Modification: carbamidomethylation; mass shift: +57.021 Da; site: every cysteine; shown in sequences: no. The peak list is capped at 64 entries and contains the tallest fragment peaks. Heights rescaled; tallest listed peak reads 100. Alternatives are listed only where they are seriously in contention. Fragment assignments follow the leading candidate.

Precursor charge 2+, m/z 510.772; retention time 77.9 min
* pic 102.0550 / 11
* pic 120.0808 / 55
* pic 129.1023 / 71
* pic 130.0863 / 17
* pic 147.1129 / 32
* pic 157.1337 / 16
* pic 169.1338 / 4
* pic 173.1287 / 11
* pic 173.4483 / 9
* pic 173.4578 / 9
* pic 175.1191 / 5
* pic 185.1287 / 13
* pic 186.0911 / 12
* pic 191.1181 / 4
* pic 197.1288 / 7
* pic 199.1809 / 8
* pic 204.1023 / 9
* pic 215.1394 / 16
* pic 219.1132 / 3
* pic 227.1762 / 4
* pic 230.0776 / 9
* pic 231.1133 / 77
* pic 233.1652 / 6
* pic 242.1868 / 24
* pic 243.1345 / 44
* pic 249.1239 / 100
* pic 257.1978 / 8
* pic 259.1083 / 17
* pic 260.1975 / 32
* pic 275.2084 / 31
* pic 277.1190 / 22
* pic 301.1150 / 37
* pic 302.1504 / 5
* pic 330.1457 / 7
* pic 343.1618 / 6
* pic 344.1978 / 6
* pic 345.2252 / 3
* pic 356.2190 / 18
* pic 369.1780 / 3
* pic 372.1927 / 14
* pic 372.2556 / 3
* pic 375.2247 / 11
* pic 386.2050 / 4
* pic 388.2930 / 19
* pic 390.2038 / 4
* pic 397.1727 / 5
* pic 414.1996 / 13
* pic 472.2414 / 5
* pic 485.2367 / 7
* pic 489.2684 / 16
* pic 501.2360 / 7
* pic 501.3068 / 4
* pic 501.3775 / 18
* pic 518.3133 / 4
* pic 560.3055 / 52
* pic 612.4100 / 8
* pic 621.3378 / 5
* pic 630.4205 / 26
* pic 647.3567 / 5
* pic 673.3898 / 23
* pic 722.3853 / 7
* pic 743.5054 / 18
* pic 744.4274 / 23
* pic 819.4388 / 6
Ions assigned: 102.06 a1 | 120.08 F immonium | 129.10 y1-18 | 130.09 y1-17 | 147.11 y1 | 242.19 y2-18 | 249.12 a2 | 259.11 b2-18 | 260.20 y2 | 277.12 b2 | 301.12 int. AND | 330.15 b3-18 | 343.16 int. NDL | 375.22 y3 | 414.20 int. LAND | 472.24 y4-17 | 489.27 y4 | 560.31 y5 | 673.39 y6 | 744.43 y7
Best hit: EFALANDLK
Posterior probability: 0.99
Other possibilities: n/a
Monoisotopic mass: 1019.5288 Da; Intensity explained: 53%; Cleavages seen: 7 of 8; Taxon: Fusobacterium nucleatum; Residues the ladder does not order: E1-F2
Further peaks fit a co-eluting peptide: EFLEILKK (2+), giving 275.21 y2 | 388.29 y3 | 390.20 b3 | 501.38 y4 | 630.42 y5 | 743.51 y6

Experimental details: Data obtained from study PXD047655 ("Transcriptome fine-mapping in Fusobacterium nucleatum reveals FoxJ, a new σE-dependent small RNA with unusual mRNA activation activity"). The sample under study is from Fusobacterium nucleatum subsp. nucleatum ATCC 23726. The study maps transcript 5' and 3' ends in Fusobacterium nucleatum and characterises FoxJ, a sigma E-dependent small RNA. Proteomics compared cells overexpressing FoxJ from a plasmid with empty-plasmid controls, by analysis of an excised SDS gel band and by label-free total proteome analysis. Enzyme used for proteolysis: trypsin. Instrument used: Orbitrap Fusion. Fragmentation used: HCD.